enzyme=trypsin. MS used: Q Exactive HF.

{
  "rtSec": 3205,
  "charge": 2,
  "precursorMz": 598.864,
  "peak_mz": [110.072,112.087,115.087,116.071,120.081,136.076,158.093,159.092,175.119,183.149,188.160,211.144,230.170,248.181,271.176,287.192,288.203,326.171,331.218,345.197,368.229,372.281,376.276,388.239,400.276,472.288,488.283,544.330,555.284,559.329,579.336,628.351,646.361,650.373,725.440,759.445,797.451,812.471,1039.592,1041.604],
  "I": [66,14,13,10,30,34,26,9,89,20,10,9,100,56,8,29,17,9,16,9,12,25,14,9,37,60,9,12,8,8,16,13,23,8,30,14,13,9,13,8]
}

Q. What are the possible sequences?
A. (+229.16)-GLPIDSPLR
How sure: near certain
Other candidates: n/a

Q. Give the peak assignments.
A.
112.087 → immonium R-17
158.093 → y1-17
175.119 → y1
230.170 → cleaved tag
271.176 → y2-17
287.192 → b1
288.203 → y2
326.171 → int PID
368.229 → y3-17
372.281 → a2
400.276 → b2
472.288 → y4
725.440 → b5
797.451 → y7
812.471 → b6

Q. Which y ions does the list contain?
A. y1, y2, y4 and y7.

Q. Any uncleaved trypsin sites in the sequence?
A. There are none.

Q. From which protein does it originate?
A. Probable soluble lytic transglycosylase (Synpcc7942_2131, Q31LA8), residues 511 to 519; it is shared, with other genes numbering 1.

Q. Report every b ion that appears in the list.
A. b1, b2, b5 and b6.